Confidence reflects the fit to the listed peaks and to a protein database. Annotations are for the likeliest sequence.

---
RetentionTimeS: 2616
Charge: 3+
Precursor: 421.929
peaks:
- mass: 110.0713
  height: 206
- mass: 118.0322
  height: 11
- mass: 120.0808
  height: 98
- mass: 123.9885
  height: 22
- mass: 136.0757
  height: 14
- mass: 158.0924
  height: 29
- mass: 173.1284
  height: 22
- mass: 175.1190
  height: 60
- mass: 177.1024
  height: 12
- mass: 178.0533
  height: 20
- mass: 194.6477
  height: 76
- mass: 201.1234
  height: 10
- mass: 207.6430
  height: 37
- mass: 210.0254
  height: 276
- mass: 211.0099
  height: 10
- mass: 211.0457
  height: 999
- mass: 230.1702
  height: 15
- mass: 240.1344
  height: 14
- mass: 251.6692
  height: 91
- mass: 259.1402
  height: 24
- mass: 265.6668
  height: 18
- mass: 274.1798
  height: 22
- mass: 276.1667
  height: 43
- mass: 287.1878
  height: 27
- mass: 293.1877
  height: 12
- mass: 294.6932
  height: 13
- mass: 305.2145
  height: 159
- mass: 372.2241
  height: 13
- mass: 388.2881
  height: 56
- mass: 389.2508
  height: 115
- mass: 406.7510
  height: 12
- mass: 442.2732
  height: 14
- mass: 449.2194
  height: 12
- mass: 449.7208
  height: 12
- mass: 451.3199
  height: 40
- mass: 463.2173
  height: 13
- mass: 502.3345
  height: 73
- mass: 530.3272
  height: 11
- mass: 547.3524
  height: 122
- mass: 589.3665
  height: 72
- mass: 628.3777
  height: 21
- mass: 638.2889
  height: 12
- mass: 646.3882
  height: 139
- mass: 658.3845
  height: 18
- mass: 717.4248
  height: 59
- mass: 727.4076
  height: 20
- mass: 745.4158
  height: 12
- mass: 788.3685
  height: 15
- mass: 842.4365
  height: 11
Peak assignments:
| m/z | ion |
|---|---|
| 175.1190 | y1 +R |
| 276.1667 | y2 +T |
| 389.2508 | y3 +L |
| 502.3345 | y4 +L |
| 251.6692 | y4 2+ |
| 589.3665 | y5 +S |
| 646.3882 | y6 +G |
| 717.4248 | y7 +A |
| 547.3524 | b2 +(+304.21)-KN |
| 274.1798 | b2 2+ |
| 158.0924 | y1-NH3 |
| 259.1402 | y2-NH3 |
| 372.2241 | y3-NH3 |
| 628.3777 | y6-H2O |
| 530.3272 | b2-NH3 |
| 265.6668 | b2-NH3 2+ |
| 658.3845 | b4-NH3 |
| 745.4158 | b5-NH3 |
| 305.2145 | tag ion |
First choice: (+304.21)-KNAGSLLTR 85%; K(+304.21)NAGSLLTR 10%
Molecular formula: C48[13C]7H99N15[15N]2O16
Calculated mass: 1262.7631 Da
Bond coverage: 7 of 8
Observed mass: 1262.765 Da

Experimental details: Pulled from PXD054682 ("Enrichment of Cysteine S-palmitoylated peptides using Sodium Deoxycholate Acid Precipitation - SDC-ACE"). The study covers Acyrthosiphon pisum and Mus musculus. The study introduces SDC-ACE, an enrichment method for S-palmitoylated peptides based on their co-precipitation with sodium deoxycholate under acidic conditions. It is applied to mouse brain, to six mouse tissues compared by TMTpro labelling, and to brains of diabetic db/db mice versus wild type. Experimental condition: material: tissue membrane protein fraction (pooled TMT mix of six tissues); tmt channels: kidney, heart, brain, liver, brown adipose tissue, white adipose tissue (2 replicates each), tissue mixture; extract: SDC-ACE enriched de-palmitoylated peptides; method: TMTpro labelling, high pH RP fractionation, Orbitrap Exploris 480, HCD; fraction: high pH fraction 04. The sample was digested using trypsin. Note that fragmentation was by HCD.